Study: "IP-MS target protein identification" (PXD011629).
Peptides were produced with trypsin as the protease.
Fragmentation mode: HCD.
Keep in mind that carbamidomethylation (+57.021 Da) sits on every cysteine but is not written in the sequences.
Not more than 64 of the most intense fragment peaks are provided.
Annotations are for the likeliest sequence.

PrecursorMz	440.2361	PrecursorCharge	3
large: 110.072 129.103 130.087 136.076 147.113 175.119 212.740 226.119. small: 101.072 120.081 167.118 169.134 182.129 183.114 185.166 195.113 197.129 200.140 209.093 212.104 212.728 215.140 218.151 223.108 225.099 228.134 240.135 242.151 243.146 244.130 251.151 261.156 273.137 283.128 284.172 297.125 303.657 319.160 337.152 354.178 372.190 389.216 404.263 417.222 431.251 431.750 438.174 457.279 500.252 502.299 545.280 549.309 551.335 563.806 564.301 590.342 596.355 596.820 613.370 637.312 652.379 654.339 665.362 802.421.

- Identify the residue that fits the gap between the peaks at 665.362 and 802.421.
  The interval measures 137.059 and matches histidine (H), residue mass 137.059.

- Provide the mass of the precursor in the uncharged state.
  Multiplying (m/z − 1.00728) by 3 gives a neutral mass of 1317.686 Da.

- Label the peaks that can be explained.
  147.11	y1
261.16	y2
502.30	y4
665.36	y5
802.42	y6
195.11	b3^2
654.34	b5
129.10	y1-H2O
130.09	y1-NH3
243.15	y2-H2O
244.13	y2-NH3
500.25	b4-NH3
590.34	b5-CH4SO
637.31	b5-NH3
319.16	b5-NH3^2
101.07	imm(Q)
110.07	imm(H)
136.08	imm(Y)

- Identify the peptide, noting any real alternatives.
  {"KM[Oxidation]LQHYLQNK": "firm"}

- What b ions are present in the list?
  b3 and b5.

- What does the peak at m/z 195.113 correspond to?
  At m/z 195.113 the ion is b3^2, which denotes the first 3 residues (KML), charge 2+.

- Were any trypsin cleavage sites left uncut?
  The number of missed sites is 1: after K1.

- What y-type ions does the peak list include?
  y1, y2, y4, y5 and y6.